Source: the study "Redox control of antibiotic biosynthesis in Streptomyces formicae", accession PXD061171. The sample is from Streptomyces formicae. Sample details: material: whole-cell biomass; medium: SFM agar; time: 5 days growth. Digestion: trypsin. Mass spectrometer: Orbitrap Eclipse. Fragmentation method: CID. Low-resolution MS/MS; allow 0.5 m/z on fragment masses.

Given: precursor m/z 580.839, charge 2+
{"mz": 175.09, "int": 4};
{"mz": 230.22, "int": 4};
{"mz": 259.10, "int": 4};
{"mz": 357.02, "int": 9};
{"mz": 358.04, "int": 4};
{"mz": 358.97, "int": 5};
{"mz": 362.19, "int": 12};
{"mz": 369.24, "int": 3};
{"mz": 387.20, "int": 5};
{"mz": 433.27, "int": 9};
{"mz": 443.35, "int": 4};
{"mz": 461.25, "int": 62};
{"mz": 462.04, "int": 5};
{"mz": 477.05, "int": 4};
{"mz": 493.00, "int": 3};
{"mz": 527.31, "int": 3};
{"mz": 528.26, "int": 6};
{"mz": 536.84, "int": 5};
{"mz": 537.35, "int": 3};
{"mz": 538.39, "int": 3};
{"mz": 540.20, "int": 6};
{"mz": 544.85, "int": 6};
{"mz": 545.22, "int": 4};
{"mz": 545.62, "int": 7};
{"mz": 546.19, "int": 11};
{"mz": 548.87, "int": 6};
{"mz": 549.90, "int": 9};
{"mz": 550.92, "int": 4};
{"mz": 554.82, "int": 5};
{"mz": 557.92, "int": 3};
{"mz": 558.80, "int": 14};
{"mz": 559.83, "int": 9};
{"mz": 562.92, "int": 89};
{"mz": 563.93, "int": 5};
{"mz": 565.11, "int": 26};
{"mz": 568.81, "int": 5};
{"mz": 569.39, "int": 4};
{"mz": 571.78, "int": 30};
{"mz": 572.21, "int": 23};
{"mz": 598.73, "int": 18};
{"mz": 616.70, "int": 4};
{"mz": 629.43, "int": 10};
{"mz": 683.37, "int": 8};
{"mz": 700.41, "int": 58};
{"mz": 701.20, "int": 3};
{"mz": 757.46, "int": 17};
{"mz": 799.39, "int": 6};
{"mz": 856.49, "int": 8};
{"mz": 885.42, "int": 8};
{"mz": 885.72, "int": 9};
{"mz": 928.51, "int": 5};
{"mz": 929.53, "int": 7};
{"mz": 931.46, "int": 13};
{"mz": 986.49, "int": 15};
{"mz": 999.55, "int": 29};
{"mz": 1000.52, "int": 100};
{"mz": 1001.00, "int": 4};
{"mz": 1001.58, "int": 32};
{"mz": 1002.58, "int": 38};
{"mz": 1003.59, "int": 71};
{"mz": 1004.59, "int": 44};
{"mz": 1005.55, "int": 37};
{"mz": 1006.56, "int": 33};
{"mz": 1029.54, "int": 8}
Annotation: y1 at 175.09 | y2-NH3 at 259.10 | b1 at 362.19 | y3-NH3 at 387.20 | a2 at 433.27 | b2-H2O at 443.35 | b2 at 461.25 | parent-H2O^2 at 571.78 | b4 at 629.43 | y6-NH3 at 683.37 | y6 at 700.41 | b5 at 757.46 | y7 at 799.39 | b6 at 885.42 | b7 at 986.49
Peptide call: [TMTpro]-GVPAQQTR (confidence 99%)
PTMs: a TMTpro tag on the N-terminus; Chemical formula: C43[13C]7H86N14[15N]2O15; Explained intensity: 25%; Bond coverage: 6 of 7; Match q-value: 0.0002